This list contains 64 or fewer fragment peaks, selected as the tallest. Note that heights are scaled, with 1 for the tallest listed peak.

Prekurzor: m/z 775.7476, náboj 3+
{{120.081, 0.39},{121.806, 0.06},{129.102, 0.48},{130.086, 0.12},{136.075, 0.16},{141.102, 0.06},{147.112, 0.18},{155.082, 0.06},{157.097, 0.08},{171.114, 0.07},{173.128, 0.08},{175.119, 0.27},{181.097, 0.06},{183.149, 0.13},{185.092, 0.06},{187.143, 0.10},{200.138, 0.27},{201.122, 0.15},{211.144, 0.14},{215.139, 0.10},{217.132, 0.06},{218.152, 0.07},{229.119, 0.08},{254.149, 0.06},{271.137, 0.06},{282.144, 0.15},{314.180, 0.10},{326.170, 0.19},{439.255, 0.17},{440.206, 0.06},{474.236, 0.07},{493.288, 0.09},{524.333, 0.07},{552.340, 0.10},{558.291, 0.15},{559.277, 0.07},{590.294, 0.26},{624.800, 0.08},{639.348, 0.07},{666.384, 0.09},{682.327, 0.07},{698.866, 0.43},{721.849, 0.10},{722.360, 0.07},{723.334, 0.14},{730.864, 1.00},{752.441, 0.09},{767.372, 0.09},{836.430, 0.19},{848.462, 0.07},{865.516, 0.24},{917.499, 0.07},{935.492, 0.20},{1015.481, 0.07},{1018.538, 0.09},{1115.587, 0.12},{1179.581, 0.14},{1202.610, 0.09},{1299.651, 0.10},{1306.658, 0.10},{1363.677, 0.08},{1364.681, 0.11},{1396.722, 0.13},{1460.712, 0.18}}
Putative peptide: AKNPLDLLPPSPM[Oxidation]VLDDW[Trp->Kynurenin]KR, 85%
Modifications: oxidation on M13 and oxidation to kynurenine on W18
Calculated monoisotopic mass: 2324.2199 Da
Mass error: +0.5 ppm
Intensity explained: 66%
Backbone bonds with an ion: 12 of 19
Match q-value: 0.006
Neutral mass: 2324.221 Da
Fragment annotation: internal PS-CO at 157.097, y1+ at 175.119, internal PL-CO at 183.149, internal PS at 185.092, b2+ at 200.138, internal LD-CO at 201.122, internal PL at 211.144, internal LD at 229.119, b5-NH3++ at 254.149, internal PPS at 282.144, b3+ at 314.180, internal PLD at 326.170, internal PLDL at 439.255, y3+ at 493.288, internal PLDLL at 552.340, y9++ at 590.294, y10-H2O++ at 624.800, b6+ at 639.348, y11++ at 682.327, y12-CH4SO++ at 698.866, y12-H2O++ at 721.849, y12-NH3++ at 722.360, y5+ at 723.334, y12++ at 730.864, b7+ at 752.441, y6+ at 836.430, b8+ at 865.516, y7-H2O+ at 917.499, y7+ at 935.492, y8-CH4SO+ at 1018.538, y9-CH4SO+ at 1115.587, y9+ at 1179.581, y10-CH4SO+ at 1202.610, y11+ at 1363.677, y11+ iso1 at 1364.681, y12-CH4SO+ at 1396.722, y12+ at 1460.712

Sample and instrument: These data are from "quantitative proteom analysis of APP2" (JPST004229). Material from Arabidopsis thaliana was analysed. The sample was digested using trypsin. Instrument: Orbitrap Exploris 480 (fragmentation by HCD).